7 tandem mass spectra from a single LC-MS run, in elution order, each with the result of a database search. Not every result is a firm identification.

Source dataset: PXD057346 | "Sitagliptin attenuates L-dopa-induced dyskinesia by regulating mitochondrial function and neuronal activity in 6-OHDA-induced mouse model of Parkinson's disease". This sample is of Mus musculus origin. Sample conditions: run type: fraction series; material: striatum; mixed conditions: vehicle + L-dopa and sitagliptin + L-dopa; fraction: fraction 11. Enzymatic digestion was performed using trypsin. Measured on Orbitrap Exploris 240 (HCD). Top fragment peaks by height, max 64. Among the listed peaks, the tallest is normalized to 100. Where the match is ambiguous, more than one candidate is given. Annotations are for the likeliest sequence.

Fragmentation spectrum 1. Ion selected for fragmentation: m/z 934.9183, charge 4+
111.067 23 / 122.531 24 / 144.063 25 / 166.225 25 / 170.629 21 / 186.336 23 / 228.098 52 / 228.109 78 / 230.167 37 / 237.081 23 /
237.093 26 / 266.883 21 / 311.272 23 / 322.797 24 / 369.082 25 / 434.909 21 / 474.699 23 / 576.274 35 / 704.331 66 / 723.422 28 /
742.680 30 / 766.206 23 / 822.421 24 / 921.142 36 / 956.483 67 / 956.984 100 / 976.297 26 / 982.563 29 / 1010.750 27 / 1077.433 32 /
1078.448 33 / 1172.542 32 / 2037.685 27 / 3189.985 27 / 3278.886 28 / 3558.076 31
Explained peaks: 230.167 intact tag, 576.274 b4+, 704.331 b5+, 956.483 y17++, 956.984 y17++ iso1, 982.563 y8+, 1077.433 b8+
Leading candidate: [TMT6plex]-DSSGQEDETQSSNDDPSQSVTSQDAQEIIRPR selected as M+1
Confidence: 0.50
Not ruled out: [TMT6plex]-DSSGQEDETQSSN[Deamidated]DDPSQSVTSQDAQEIIRPR [0.05]
Deamidation and a 13C precursor both add about 1 Da.

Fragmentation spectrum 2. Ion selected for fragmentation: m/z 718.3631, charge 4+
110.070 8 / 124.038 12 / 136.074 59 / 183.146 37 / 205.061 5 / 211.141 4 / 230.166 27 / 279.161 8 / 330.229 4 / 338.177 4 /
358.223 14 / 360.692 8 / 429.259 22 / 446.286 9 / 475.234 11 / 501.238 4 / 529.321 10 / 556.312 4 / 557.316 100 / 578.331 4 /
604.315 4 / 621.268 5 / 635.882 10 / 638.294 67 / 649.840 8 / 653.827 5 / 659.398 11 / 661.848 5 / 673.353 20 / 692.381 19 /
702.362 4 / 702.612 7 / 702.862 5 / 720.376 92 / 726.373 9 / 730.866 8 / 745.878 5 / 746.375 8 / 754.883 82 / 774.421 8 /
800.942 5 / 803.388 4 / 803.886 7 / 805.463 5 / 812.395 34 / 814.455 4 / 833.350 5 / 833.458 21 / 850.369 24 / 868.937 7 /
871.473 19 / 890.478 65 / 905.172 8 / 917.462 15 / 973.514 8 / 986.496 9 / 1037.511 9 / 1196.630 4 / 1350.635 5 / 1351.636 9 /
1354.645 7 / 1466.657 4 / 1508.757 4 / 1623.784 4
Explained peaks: 110.070 imm H, 136.074 imm Y, 183.146 int PI-CO, 205.061 int GM[Oxidation], 211.141 int PI, 230.166 intact tag, 330.229 a1+, 338.177 y2+, 358.223 b1+, 429.259 b2+, 501.238 y3+, 529.321 a3+, 557.316 b3+, 604.315 y7++, 621.268 y4-NH3+, 638.294 y4+, 659.398 int GPFK[TMT6plex], 692.381 a4+, 702.362 b4-H2O+, 720.376 b4+, 726.373 y9++, 745.878 y10-H2O++, 746.375 y10-NH3++, 754.883 y10++, 803.388 y11-H2O++, 803.886 y11-NH3++, 805.463 a5+, 812.395 y11++, 814.455 int PFK[TMT6plex]PD, 833.350 y6-NH3+, 833.458 b5+, 850.369 y6+, 868.937 y12++, 890.478 b6+, 917.462 y13++, 973.514 b7-CH4SO+, 1037.511 b7+, 1508.757 y10+, 1623.784 y11+
Leading candidate: [TMT6plex]-QAQYLGM[Oxidation]PIN[Deamidated]GPFK[TMT6plex]PDHYRY
Confidence: 0.99
Mass error: -13.7 ppm; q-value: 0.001

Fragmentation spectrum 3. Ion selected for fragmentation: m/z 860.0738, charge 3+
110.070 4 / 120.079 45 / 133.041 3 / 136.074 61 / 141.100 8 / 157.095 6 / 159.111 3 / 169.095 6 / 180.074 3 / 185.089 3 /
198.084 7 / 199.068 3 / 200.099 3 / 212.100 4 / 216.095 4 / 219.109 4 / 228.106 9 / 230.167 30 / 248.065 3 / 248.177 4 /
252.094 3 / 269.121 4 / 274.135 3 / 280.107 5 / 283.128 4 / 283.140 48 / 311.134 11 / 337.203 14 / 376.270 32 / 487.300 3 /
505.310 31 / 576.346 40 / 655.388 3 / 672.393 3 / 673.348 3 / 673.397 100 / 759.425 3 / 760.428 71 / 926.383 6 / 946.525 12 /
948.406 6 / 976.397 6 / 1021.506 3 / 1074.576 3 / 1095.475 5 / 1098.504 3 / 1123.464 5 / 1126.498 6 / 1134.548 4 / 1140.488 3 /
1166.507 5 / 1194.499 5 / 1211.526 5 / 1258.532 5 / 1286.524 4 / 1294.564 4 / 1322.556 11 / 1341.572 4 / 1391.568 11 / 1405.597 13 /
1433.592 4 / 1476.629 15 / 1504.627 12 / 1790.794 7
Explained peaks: 120.079 imm F, 133.041 imm C(cam), 136.074 imm Y, 141.100 int PA-CO, 157.095 int SP-CO, 169.095 int PA, 185.089 int SP, 198.084 int QS-H2O, 200.099 int AQ, 216.095 int QS, 219.109 int FA, 230.167 intact tag, 248.065 int SC[Carbamidomethyl], 274.135 int SVS, 283.140 a2+, 311.134 b2+, 337.203 y4++, 376.270 y1+, 487.300 y2-H2O+, 505.310 y2+, 576.346 y3+, 655.388 y4-H2O+, 673.397 y4+, 760.428 y5+, 926.383 b8+, 946.525 y7+, 1074.576 y8+, 1098.504 a10+, 1126.498 b10+, 1134.548 y19++, 1258.532 a11+, 1286.524 b11+, 1405.597 a12+, 1433.592 b12+, 1476.629 a13+, 1504.627 b13+
Leading candidate: YFGGTEDRLSC[Carbamidomethyl]FAQSVSPAEK[TMT6plex]
Confidence: 0.99
Mass error: -14.6 ppm; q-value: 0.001; From protein: Fascin (Fscn1, Q61553)

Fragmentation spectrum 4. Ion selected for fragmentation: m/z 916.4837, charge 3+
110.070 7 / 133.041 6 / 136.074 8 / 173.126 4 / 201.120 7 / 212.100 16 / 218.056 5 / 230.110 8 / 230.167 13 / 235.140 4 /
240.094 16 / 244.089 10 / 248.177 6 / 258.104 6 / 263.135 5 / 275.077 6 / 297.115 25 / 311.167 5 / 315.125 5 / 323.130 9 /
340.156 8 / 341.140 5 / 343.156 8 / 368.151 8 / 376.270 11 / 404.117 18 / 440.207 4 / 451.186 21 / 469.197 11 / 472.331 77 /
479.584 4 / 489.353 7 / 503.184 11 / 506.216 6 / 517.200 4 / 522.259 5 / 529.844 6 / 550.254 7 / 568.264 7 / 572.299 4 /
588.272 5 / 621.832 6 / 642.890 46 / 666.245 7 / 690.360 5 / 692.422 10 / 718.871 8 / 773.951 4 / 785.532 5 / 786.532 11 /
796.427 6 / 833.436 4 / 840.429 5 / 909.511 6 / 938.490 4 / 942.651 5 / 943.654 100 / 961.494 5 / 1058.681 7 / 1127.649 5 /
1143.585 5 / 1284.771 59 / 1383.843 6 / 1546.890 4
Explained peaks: 133.041 imm C(cam), 136.074 imm Y, 173.126 int TV-CO, 201.120 int TV, 218.056 int C[Carbamidomethyl]G, 230.110 a2+, 230.167 intact tag, 235.140 int VY-CO, 240.094 b2-H2O+, 244.089 int GGE, 258.104 b2+, 263.135 int VY, 275.077 int C[Carbamidomethyl]GG, 297.115 b3-H2O+, 315.125 b3+, 343.156 int GGEV, 368.151 b4-H2O+, 376.270 y1+, 404.117 int C[Carbamidomethyl]GGE, 469.197 b5-H2O+, 472.331 y4++, 489.353 y2+, 529.844 y5++, 568.264 b6-H2O+, 642.890 y7++, 692.422 y8++, 773.951 y9++, 796.427 int PEDPK[TMT6plex], 909.511 int PEDPK[TMT6plex]L, 943.654 y4+, 1058.681 y5+, 1284.771 y7+, 1383.843 y8+, 1546.890 y9+
Leading candidate: EQGATVLC[Carbamidomethyl]GGEVYVPEDPK[TMT6plex]LK[TMT6plex]
Confidence: 0.90
Mass error: -11.8 ppm; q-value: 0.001; From protein: 4-trimethylaminobutyraldehyde dehydrogenase (Aldh9a1, Q9JLJ2)

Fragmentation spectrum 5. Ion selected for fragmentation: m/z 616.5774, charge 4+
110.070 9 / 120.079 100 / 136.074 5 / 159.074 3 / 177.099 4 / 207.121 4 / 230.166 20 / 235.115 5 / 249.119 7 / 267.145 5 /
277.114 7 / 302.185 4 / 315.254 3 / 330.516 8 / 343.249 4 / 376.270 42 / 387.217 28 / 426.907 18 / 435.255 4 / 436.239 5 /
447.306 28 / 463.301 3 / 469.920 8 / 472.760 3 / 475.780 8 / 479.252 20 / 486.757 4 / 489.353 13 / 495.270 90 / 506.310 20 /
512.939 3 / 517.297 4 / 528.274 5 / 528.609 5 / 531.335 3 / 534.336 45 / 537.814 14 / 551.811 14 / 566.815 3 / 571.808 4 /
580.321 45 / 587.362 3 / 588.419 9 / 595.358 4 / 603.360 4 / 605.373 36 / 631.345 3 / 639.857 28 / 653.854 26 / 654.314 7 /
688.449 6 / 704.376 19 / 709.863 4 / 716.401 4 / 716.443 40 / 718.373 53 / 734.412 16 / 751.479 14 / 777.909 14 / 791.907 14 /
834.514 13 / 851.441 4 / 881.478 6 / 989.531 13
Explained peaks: 110.070 imm H, 120.079 imm F, 159.074 int AS, 230.166 intact tag, 249.119 int FE-CO, 277.114 int FE, 330.516 b7+++, 376.270 y1+, 387.217 b9+++, 436.239 b10+++, 447.306 y2+, 479.252 b11+++, 486.757 b7-NH3++, 495.270 b7++, 528.274 b12+++, 528.609 b12+++ iso1, 534.336 y3+, 551.811 b8++, 571.808 b9-NH3++, 580.321 b9++, 587.362 y4-H2O+, 605.373 y4+, 653.854 b10++, 709.863 b11-NH3++, 716.401 y5-H2O+, 718.373 b11++, 734.412 y5+, 791.907 b12++, 881.478 y6+, 989.531 b7+
Leading candidate: [TMT6plex]-GRQLAD[Dehydrated]HLGFEFFEASAK[TMT6plex]
Confidence: 0.80

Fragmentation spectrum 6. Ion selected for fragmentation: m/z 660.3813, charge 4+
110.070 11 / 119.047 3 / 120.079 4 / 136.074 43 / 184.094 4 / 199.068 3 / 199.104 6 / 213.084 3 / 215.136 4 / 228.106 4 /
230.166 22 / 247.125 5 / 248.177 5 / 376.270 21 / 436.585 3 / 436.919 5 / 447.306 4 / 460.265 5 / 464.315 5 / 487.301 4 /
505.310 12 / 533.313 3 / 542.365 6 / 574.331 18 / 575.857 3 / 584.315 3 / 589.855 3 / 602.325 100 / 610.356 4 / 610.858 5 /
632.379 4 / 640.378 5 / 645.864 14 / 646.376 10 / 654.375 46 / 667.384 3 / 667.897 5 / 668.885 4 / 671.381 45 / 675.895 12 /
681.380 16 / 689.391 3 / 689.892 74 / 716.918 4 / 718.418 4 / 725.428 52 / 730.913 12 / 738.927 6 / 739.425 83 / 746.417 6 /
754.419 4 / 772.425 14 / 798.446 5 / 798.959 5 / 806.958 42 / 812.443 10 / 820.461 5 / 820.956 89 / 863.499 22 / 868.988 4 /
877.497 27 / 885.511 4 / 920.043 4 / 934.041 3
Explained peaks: 136.074 imm Y, 199.068 int S[Dehydrated]E, 199.104 int TP, 215.136 int IT, 230.166 intact tag, 376.270 y1+, 436.585 b9+++, 436.919 b9+++ iso1, 460.265 b10+++, 487.301 y2-H2O+, 505.310 y2+, 533.313 b7++, 542.365 b2+, 574.331 y3+, 589.855 b8++, 645.864 b9-NH3++, 654.375 b9++, 671.381 y4+, 681.380 b10-NH3++, 689.892 b10++, 739.425 b11++, 754.419 y5-H2O+, 772.425 y5+, 812.443 b12-NH3++, 820.956 b12++, 868.988 b13-NH3++, 877.497 b13++, 885.511 y6+, 934.041 b14++
Leading candidate: [TMT6plex]-RREPLPSLEAVYLITPS[Dehydrated]EK[TMT6plex]
Confidence: 0.90
Mass error: -11.3 ppm; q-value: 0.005; From protein: Syntaxin-binding protein 1 (Stxbp1, O08599)

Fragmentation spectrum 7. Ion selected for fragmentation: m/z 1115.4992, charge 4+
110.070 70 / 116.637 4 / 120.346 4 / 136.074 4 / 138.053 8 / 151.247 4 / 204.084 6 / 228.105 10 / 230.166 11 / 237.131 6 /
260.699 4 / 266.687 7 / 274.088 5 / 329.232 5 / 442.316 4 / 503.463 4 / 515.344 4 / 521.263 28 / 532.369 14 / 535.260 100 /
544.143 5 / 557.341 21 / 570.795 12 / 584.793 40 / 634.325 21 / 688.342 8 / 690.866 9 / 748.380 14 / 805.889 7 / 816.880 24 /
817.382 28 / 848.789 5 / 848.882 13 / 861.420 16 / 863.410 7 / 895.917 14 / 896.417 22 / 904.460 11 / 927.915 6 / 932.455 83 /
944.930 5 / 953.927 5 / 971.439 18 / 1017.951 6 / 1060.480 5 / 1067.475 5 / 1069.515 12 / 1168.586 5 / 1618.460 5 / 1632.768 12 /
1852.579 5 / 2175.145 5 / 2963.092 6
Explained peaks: 110.070 imm H, 136.074 imm Y, 230.166 intact tag, 237.131 int HV, 266.687 y2++, 329.232 b1+, 442.316 b2+, 515.344 y2-NH3+, 532.369 y2+, 535.260 b8++, 557.341 b3+, 584.793 b9++, 634.325 b10++, 690.866 b11++, 748.380 b12++, 805.889 b13++, 816.880 y12-CH4SO++, 817.382 y12-CH4SO++ iso1, 848.882 y12++, 861.420 b6+, 863.410 b14++, 895.917 y14-CH4SO++, 896.417 y14-CH4SO++ iso1, 904.460 a7+, 927.915 y14++, 932.455 b7+, 971.439 b16++, 1069.515 b8+, 1168.586 b9+, 1632.768 y12-CH4SO+
Leading candidate: [TMT6plex]-VIDC[Carbamidomethyl]SGAHVVLDDDTDVGYVEDGTPC[Carbamidomethyl]GPSMM[Oxidation]C[Carbamidomethyl]LDRK[TMT6plex] selected as M+1
Confidence: 0.50
Not ruled out: [TMT6plex]-VIDC[Carbamidomethyl]SGAHVVLDDDTDVGYVEDGTPC[Carbamidomethyl]GPSM[Oxidation]MC[Carbamidomethyl]LDRK[TMT6plex] selected as M+1 [0.40]
The site of the modification is ambiguous.
From protein: Disintegrin and metalloproteinase domain-containing protein 23 (Adam23, Q9R1V7)